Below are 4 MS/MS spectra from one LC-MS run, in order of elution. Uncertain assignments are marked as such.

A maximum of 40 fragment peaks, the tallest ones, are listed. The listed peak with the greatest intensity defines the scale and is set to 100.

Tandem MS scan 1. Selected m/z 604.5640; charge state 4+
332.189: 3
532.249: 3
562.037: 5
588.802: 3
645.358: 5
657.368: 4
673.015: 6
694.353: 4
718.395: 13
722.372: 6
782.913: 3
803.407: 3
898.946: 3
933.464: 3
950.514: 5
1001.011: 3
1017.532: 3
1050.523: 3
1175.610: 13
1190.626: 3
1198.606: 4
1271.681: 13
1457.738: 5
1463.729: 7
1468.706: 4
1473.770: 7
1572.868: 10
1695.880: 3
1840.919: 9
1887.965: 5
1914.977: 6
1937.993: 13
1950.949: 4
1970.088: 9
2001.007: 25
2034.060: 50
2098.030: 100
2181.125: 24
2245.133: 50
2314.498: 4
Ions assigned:
mz,ion
332.189,y3
1050.523,y10
2001.007,y18
1001.011,y18²⁺
2098.030,y19
2245.133,y20
562.037,y20⁴⁺
898.946,b16²⁺
2034.060,y19-CH4SO
2181.125,y20-CH4SO
Likeliest peptide: AVFPSM[+15.9949]IGRPRHQGVM[+15.9949]VGMGQK, 0.15; or AVFPSMIGRPRHQGVM[+15.9949]VGM[+15.9949]GQK, 0.10
Same sequence; the site is what is uncertain.

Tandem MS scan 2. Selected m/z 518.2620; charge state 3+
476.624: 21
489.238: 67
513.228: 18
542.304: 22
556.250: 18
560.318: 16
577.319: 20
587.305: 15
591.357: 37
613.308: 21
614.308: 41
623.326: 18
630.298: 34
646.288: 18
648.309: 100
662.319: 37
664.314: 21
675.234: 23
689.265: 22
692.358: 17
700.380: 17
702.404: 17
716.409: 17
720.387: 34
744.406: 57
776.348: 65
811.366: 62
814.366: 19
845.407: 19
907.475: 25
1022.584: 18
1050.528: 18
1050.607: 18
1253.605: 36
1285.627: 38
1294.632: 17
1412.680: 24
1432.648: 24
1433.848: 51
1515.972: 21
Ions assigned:
mz,ion
489.238,y4
776.348,y7
591.357,b5
Likeliest peptide: VHLQLWDTAGQER, 0.45

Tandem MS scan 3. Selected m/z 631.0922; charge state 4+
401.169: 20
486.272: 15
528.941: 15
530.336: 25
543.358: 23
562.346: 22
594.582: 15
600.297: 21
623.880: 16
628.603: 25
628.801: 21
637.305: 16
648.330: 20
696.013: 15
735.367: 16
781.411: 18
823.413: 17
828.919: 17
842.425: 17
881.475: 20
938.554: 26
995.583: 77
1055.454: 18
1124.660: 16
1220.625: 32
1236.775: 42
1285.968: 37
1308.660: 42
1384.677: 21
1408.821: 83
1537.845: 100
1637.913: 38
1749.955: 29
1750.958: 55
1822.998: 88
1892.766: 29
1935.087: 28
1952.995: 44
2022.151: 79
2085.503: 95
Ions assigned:
mz,ion
938.554,y9
995.583,y10
562.346,y11²⁺
1236.775,y12
1408.821,y14
1537.845,y15
1750.958,y17
1935.087,y19
2022.151,y20
401.169,b4
Likeliest peptide: GEVDVSLANVEGDLKGPALDIKGPK, 0.90

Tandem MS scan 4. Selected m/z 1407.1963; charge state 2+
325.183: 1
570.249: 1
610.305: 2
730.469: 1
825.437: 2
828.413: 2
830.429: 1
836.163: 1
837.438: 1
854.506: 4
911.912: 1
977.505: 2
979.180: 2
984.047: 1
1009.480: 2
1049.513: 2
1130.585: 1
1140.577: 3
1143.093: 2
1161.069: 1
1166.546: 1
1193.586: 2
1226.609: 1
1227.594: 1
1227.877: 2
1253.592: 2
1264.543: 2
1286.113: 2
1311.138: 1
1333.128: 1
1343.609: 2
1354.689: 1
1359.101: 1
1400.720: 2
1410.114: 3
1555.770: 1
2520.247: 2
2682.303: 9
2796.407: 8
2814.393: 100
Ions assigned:
mz,ion
854.506,y8
1130.585,y10
1253.592,b10
1354.689,b11
1227.594,b21²⁺
2682.303,b23
1333.128,b23-NH3²⁺
Likeliest peptide: TLRDIETFYNTSIEEM[+15.9949]PLNVADLI, 0.90

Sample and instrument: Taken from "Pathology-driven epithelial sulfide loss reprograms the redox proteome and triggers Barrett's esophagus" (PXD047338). The sample is from Homo sapiens. Conditions of this sample: material: esophageal biopsy. Enzyme: trypsin. These spectra were measured on timsTOF Pro 2.